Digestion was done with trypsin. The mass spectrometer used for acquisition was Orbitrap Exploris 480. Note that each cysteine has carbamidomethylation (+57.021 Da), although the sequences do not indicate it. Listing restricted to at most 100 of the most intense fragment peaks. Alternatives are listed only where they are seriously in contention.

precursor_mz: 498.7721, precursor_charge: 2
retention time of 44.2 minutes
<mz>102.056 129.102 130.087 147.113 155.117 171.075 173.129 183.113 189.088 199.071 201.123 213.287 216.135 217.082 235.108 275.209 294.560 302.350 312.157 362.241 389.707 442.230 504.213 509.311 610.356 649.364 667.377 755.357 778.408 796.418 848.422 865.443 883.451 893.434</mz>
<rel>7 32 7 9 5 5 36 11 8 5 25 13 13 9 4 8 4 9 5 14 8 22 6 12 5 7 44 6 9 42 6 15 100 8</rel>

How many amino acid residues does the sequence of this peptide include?
It has 9 residues.

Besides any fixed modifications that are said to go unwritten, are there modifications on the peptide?
No.

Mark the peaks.
| m/z | ion |
|---|---|
| 883.45 | y8 |
| 796.42 | y7 |
| 173.13 | a2 |
| 129.10 | y1-H2O |
| 201.12 | b2 |
| 442.23 | y8²⁺ |
| 865.44 | y8-H2O |
| 362.24 | y3 |
| 216.14 | y4-H2O²⁺ |
| 183.11 | b2-H2O |
| 778.41 | y7-H2O |
| 147.11 | y1 |
| 389.71 | y7-H2O²⁺ |
| 275.21 | y2 |
| 130.09 | y1-NH3 |

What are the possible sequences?
LSYPSSSKK
Est. probability: 0.99

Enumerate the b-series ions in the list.
b2.